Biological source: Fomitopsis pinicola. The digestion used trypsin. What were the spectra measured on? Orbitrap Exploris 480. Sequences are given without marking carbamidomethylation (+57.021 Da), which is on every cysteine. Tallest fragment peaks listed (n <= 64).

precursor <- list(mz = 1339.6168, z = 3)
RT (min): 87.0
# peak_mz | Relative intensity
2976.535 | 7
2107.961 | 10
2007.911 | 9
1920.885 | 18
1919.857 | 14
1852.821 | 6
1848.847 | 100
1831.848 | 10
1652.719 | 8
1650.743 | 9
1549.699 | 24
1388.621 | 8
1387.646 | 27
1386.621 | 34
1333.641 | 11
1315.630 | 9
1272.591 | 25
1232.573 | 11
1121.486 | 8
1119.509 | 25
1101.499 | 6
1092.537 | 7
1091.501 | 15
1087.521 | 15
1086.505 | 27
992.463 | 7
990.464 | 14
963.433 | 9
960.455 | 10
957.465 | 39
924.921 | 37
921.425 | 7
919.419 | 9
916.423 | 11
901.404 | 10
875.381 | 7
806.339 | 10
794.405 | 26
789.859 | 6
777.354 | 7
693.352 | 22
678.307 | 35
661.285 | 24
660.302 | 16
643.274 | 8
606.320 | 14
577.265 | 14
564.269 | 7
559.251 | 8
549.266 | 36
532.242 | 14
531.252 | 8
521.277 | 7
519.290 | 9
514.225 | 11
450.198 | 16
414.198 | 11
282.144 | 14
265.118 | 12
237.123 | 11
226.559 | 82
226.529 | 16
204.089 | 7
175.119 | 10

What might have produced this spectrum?
TYANVEPTSGASGM[Oxidation]TLAEITSAPTTYNWEYTSSSSGLR
How sure: 99%
Competing matches: -

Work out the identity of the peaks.
175.12 y1, 519.29 y5, 606.32 y6, 693.35 y7, 794.41 y8, 957.47 y9, 1086.51 y10, 1272.59 y11, 1386.62 y12, 1549.70 y13, 1650.74 y14, 1848.85 y16, 924.92 y16²⁺, 1919.86 y17, 960.46 y17²⁺, 2107.96 y19, 265.12 b2, 450.20 b4, 549.27 b5, 678.31 b6, 963.43 b9, 1091.50 b11, 916.42 y16-NH3²⁺, 531.25 b5-H2O, 532.24 b5-NH3, 660.30 b6-H2O, 661.29 b6-NH3, 237.12 a2, 414.20 int(ANVE), 577.27 int(PTTYN)